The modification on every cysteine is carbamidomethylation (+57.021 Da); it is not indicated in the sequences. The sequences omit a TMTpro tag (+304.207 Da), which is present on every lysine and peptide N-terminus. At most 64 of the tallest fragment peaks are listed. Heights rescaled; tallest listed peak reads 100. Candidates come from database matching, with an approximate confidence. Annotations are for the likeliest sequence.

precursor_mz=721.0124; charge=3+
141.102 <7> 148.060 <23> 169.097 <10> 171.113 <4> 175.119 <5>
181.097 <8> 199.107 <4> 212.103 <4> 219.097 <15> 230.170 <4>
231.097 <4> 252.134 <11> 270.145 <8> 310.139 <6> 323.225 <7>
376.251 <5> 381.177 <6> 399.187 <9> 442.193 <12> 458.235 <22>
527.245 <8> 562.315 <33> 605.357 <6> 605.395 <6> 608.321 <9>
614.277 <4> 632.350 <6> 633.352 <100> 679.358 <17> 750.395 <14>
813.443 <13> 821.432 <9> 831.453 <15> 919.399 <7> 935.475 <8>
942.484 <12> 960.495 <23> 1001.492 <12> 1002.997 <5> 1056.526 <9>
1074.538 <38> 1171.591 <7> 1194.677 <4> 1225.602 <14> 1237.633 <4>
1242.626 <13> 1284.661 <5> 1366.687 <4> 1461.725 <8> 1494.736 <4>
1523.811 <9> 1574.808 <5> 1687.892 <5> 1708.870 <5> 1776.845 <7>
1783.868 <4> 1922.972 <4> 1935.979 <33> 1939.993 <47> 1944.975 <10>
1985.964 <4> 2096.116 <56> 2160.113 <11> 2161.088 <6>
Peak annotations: y1+ +E = 148.060, y2+ +A = 219.097, y9+ = 919.399, b1+ +A = 376.251, b3+ +GE = 562.315, b4+ +A = 633.352, b6+ +PT = 831.453, b7+ +E = 960.495, b8+ +N = 1074.538, b9+ +P = 1171.591, b10+ +A = 1242.626, b6-H2O+ = 813.443, b7-H2O+ = 942.484, b8-H2O+ = 1056.526, b10-NH3+ = 1225.602, b13-NH3+ = 1494.736, a4+ = 605.357, internal AP-CO = 141.102, internal AP = 169.097, internal PT-CO = 171.113, internal PT-H2O = 181.097, internal PT = 199.107, internal NP = 212.103, internal TE = 231.097, internal APT-H2O = 252.134, internal APT = 270.145, internal EAPT = 399.187, internal PTEN = 442.193, internal PATEQ = 527.245, internal PATEQS = 614.277
Potential peptides:
1. AGEAPTENPAPATEQSSAE	near certain
PTMs: only the fixed ones; Calculated monoisotopic mass: 2160.0143 Da; Precursor error: +0.5 ppm; Matched intensity: 54%; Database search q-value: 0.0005; Stretches of unproven order: G2-E3, P5-T6, P11-S17

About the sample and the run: Sample: Rattus norvegicus. Sample details: material: hippocampus; time: aged (70 weeks old at start); tmt mix: ethanol gavage and water gavage rats; fraction: 23. The proteins were cleaved with trypsin. The instrument in this experiment was Q Exactive HF.